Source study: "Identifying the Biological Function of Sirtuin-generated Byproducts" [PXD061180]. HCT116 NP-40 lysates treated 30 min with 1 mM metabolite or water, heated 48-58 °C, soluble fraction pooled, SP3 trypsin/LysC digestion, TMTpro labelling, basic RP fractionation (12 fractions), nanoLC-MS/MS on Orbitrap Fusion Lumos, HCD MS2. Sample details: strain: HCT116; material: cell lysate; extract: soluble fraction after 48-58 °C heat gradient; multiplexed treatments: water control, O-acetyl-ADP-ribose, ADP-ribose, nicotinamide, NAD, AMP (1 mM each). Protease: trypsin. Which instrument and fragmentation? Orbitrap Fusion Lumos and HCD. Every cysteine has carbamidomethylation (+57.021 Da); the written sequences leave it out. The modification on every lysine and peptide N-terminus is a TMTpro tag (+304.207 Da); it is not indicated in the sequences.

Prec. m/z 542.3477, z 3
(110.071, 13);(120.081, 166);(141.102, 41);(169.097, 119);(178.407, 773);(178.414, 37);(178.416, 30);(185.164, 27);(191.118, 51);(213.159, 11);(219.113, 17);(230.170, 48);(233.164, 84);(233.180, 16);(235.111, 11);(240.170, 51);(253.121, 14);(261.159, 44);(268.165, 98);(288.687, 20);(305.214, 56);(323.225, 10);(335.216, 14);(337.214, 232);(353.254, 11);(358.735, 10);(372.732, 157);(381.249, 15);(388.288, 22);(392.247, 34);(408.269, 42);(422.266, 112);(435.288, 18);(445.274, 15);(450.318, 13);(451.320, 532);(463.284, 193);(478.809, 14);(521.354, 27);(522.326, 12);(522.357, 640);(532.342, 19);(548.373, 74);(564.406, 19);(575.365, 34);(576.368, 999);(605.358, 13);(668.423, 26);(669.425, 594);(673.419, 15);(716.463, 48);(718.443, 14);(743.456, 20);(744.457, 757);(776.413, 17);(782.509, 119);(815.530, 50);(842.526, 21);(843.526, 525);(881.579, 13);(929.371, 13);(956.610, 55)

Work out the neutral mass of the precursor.
Result 1624.021 Da; calc: (m/z − 1.00728) × 3.

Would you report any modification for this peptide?
No reportable modification.

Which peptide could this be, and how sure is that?
SAIPAVIFAK (0.99)

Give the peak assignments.
mz,ion
120.081,Imm-F
141.102,internal PA-CO
169.097,internal PA
185.164,internal VI-CO
191.118,internal FA-CO
213.159,internal VI
219.113,internal FA
233.164,internal IF-CO
261.159,internal IF
268.165,internal PAV
305.214,intact tag
335.216,y3++
381.249,internal IPAV
392.247,b1
435.288,a2
445.274,b2-H2O
451.320,y1
463.284,b2
522.357,y2
548.373,a3
576.368,b3
669.425,y3
673.419,b4
716.463,a5
744.457,b5
782.509,y4
815.530,a6
843.526,b6
881.579,y5
956.610,b7

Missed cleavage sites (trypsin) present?
No.

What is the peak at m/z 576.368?
m/z 576.368 is b3: the first 3 residues (SAI), charge 1+.

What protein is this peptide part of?
Secernin-2 (SCRN2, Q96FV2), residues 22 to 31.

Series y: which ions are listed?
y1, y2, y3, y4 and y5.